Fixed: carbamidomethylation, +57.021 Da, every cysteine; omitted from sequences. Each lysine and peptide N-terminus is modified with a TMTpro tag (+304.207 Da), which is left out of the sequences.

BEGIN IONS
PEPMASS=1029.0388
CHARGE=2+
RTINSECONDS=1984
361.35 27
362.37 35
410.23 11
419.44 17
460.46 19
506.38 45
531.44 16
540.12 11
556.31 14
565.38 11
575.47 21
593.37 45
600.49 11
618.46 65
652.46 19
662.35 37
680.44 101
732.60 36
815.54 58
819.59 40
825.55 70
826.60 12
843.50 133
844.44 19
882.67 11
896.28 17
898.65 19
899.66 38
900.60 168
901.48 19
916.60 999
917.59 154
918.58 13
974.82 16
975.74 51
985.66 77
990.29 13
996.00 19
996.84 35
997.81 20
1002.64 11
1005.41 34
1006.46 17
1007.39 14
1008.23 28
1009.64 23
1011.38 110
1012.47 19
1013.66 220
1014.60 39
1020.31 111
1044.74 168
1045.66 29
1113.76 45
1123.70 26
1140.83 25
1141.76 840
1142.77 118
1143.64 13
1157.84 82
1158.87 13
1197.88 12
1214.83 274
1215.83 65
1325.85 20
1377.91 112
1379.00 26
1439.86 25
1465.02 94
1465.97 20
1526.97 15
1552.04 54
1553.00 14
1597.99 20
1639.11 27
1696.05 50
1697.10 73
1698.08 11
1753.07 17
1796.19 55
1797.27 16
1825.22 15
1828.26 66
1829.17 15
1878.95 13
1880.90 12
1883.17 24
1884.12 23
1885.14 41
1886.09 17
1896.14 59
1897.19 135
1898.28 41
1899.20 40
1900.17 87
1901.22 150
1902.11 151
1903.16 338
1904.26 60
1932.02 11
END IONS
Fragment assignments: y3 at 361.35, y4 at 460.46, y5 at 531.44, y6 at 618.46, y7 at 732.60, y8 at 819.59, y9 at 916.60, y10 at 1044.74, y11 at 1157.84, y12 at 1214.83, y13 at 1377.91, y14 at 1465.02, y15 at 1552.04, y16 at 1639.11, y17 at 1696.05, b1 at 362.37, b3 at 506.38, b4 at 593.37, b5 at 680.44, b6 at 843.50, b7 at 900.60, b8 at 1013.66, b9 at 1141.76, b11 at 1325.85, b12 at 1439.86, b14 at 1597.99, b15 at 1697.10, b16 at 1796.19, b17 at 1883.17, y9-17 at 899.66, y11-17 at 1140.83, b4-18 at 575.47, b6-18 at 825.55, b9-18 at 1123.70, a6 at 815.54, a8 at 985.66, a9 at 1113.76, parent-18^2 at 1020.31, b6-18 iso1 at 826.60, b6 iso1 at 844.44, b7 iso1 at 901.48, y9 iso1 at 917.59, b8 iso1 at 1014.60, y10 iso1 at 1045.66, b9 iso1 at 1142.77, y11 iso1 at 1158.87, y12 iso1 at 1215.83, y13 iso1 at 1379.00, y14 iso1 at 1465.97, y15 iso1 at 1553.00, b15 iso1 at 1698.08, b16 iso1 at 1797.27, b17 iso1 at 1884.12
Proposed peptides:
#1 GGSSSYGLQPSNSAVVSR | 99%
Modified residues: only the fixed ones
Elemental formula: C80[13C]7H142N24[15N]2O31
Precursor error: +5.9 ppm
Bonds covered: 17 of 17
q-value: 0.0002
Precursor neutral mass: 2056.063 Da
Order taken from the database: none

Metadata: Organism: Homo sapiens. Proteins were digested with trypsin. Fragmentation was done with CID. Fragment m/z values are accurate only to about 0.5.